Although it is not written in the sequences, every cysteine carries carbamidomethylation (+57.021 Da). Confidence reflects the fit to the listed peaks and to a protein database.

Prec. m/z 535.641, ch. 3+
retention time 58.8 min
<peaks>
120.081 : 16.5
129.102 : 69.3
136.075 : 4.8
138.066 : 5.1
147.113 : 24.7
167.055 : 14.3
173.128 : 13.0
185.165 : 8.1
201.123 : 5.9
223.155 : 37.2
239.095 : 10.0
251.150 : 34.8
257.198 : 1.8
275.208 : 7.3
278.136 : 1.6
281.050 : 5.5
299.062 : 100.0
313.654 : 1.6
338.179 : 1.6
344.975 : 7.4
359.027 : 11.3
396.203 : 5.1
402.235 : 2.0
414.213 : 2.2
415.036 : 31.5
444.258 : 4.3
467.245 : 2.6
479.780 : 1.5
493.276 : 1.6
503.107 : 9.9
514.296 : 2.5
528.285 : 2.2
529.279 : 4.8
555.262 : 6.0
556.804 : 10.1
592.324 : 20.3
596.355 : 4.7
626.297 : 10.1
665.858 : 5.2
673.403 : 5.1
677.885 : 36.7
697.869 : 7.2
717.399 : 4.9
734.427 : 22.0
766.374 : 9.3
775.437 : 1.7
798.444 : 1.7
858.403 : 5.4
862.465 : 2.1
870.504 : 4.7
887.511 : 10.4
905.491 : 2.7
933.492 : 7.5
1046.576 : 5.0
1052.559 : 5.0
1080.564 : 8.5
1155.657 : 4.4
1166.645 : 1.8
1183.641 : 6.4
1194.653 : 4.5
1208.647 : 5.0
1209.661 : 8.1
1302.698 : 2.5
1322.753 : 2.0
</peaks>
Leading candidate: HLYFRPAGIGAFKK
Confidence: 99%
Lower-ranked matches: none close
Calculated monoisotopic mass: 1603.8987 Da
Bond coverage: 7 of 13
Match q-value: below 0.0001
Protein: Small ribosomal subunit protein eS19 (rps-19, O18650)
Position in protein: 64-77
Neutral mass: 1603.901 Da
Order taken from the database: F4-G10
Assigned peaks: {"147.113": "y1+", "275.208": "y2+", "596.355": "y11++", "677.885": "y12++", "734.427": "y13++", "251.150": "b2+", "414.213": "b3+", "556.804": "b10++", "1183.641": "b11+", "592.324": "b11++", "665.858": "b12++", "129.102": "y1-H2O+", "257.198": "y2-H2O+", "396.203": "b3-H2O+", "223.155": "a2+", "120.081": "imm F", "136.075": "imm Y"}

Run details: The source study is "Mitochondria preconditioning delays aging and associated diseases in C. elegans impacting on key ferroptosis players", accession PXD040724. Organism: Caenorhabditis elegans. The study asks whether mild iron depletion, through frataxin silencing or the iron chelator bipyridine, protects C. elegans against hypoxia-, age- and proteotoxicity-induced neuromuscular decline, possibly by counteracting ferroptosis. Proteomics of worm lysates was used to examine the mechanism. Recorded for this sample: material: whole worms; extract: tryptic digest of worm lysate. For digestion, trypsin was used. The spectra were recorded on Q Exactive.